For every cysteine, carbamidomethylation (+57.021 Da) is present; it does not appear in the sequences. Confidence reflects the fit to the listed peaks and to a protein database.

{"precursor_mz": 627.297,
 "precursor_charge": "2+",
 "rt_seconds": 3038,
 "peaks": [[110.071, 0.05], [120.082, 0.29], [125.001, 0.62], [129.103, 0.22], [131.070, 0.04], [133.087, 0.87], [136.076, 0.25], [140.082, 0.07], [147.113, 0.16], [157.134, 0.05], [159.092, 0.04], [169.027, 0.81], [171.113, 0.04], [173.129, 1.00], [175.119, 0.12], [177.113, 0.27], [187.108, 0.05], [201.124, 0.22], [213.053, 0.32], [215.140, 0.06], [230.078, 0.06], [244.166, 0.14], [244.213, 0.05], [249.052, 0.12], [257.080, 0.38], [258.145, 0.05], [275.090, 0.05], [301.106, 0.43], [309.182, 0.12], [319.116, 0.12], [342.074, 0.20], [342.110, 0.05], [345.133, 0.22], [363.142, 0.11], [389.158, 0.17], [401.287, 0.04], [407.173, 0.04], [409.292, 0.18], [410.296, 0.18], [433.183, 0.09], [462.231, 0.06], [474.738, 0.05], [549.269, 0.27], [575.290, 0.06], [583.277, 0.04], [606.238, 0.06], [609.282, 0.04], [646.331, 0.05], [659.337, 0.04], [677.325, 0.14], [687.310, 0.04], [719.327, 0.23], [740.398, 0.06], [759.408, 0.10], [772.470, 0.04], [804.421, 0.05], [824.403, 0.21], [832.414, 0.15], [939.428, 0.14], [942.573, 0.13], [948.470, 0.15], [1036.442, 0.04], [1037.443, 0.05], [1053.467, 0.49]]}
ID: SLNDFQSWEK
P(correct): 90%
Chemical formula: C56H80N14O19; Explained intensity: 31%; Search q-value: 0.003; Neutral mass: 1252.579 Da; Order not fixed by the main ion series: S1-L2, W8-E9
Fragment annotation:
- y1, 147.113
- y3, 462.231
- y4, 549.269
- y5, 677.325
- y6, 824.403
- y7, 939.428
- y8, 1053.467
- b2, 201.124
- y1-H2O, 129.103
- y2-H2O, 258.145
- y8-NH3, 1036.442
- b6-H2O, 687.310
- a2, 173.129
- immonium F, 120.082
- immonium W, 159.092
- y8-NH3 13C, 1037.443

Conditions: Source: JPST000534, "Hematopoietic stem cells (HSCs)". organism=Mus musculus. Sample conditions: material: hematopoietic stem cells. enzyme=trypsin. These spectra were measured on Orbitrap Fusion Lumos.